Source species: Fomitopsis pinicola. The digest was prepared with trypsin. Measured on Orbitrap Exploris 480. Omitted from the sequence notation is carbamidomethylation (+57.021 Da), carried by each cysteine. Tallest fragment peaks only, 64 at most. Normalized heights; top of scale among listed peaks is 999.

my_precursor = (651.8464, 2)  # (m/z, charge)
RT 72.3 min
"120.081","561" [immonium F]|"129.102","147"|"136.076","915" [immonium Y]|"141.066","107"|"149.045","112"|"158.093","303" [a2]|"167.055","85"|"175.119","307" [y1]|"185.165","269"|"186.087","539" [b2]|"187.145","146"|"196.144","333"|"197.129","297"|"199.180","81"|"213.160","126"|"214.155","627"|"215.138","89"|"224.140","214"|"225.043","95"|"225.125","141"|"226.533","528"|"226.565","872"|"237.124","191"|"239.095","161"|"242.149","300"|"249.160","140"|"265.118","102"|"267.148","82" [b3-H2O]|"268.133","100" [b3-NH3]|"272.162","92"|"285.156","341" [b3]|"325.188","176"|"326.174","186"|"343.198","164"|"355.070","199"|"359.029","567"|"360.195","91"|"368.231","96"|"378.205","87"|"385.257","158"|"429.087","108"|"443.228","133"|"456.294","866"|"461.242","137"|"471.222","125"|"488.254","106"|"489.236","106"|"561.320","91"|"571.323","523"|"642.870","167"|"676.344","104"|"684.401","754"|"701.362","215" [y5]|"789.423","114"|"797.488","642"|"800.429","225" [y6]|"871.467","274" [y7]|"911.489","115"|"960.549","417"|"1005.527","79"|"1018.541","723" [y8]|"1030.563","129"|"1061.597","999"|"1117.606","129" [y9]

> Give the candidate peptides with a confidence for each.
NAVFAVYSIYR (0.99)
Likely co-fragmented peptide: QLTYLIDAPLR (2+, m/z 651.87): 242.149 [b2], 343.198 [b3], 385.257 [y3], 456.294 [y4], 571.323 [y5], 684.401 [y6], 797.488 [y7], 960.549 [y8], 1061.597 [y9]